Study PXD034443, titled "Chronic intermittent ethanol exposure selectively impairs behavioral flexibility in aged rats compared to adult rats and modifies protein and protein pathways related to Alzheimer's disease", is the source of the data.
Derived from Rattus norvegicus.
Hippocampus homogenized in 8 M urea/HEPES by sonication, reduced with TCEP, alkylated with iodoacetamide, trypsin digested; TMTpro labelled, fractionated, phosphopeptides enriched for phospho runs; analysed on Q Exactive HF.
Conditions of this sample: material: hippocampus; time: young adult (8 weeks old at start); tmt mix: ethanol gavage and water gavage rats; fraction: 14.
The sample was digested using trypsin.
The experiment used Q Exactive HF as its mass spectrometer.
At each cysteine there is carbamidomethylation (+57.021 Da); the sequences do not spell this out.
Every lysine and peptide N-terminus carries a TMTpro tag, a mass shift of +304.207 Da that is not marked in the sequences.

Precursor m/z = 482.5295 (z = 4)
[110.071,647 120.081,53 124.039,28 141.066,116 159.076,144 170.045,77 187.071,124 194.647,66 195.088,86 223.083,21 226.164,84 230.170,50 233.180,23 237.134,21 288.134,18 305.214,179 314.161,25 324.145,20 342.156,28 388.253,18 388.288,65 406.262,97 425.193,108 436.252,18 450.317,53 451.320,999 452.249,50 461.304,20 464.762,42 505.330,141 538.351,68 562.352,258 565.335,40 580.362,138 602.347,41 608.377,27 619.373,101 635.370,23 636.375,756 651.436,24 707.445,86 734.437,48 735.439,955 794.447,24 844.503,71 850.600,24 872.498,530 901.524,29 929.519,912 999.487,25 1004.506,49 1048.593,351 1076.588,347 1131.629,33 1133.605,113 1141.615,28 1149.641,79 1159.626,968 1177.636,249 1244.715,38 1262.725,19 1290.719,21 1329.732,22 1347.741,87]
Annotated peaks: 451.320 (y1 +K); 226.164 (y1++); 580.362 (y2 +E); 406.262 (b1 +T); 505.330 (b2 +V); 636.375 (b3 +M); 735.439 (b4 +V); 872.498 (b5 +H); 929.519 (b6 +G); 1076.588 (b7 +F); 1177.636 (b8 +T); 1290.719 (b9 +L); 1347.741 (b10 +G); 562.352 (y2-H2O); 619.373 (y3-H2O); 1159.626 (b8-H2O); 1329.732 (b10-H2O); 608.377 (a3); 707.445 (a4); 844.503 (a5); 901.524 (a6); 1048.593 (a7); 1149.641 (a8); 1262.725 (a9); 159.076 (GE-CO internal); 187.071 (GE internal); 195.088 (HG internal); 237.134 (VH internal); 342.156 (HGF internal); 425.193 (MVHG internal); 110.071 (immonium H); 120.081 (immonium F); 305.214 (intact tag)
Assignment: TVMVHGFTLGEK
Certainty: 99%
Modified residues: only the fixed ones; Chemical formula: C75[13C]14H145N17[15N]4O23S; Calculated mass: 1926.0894 Da; Error: -0.3 ppm; Matched intensity: 87%; Bonds covered: 11 of 11; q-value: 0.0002; Taxon: Rattus norvegicus; Precursor neutral mass: 1926.089 Da; Order not fixed by the main ion series: none